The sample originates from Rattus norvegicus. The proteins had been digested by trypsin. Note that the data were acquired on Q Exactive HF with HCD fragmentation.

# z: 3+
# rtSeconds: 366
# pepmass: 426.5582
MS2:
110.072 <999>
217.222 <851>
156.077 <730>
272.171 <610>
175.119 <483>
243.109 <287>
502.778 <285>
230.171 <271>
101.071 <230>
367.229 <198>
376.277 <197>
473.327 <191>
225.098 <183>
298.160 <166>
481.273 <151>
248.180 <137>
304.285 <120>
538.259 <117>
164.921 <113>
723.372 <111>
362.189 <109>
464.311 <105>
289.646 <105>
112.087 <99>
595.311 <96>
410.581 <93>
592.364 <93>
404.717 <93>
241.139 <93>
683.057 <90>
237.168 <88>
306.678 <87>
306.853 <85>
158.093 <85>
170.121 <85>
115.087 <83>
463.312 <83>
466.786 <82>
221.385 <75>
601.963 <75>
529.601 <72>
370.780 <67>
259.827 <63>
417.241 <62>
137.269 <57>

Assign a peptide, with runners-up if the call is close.
[TMT6plex]-HNNQQALSH - 99%

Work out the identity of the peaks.
immonium Q 101.071
immonium H 110.072
y1 156.077
y2-H2O 225.098
intact tag 230.171
b2 2+ 241.139
y2 243.109
b3-NH3 2+ 289.646
b3 2+ 298.160
b4 2+ 362.189
b1 367.229
b2 481.273
y5-NH3 538.259
b3 595.311
b4 723.372

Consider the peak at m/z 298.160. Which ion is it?
m/z 298.160 is assigned as b3 2+, that is, the first 3 residues (HNN), charge 2+.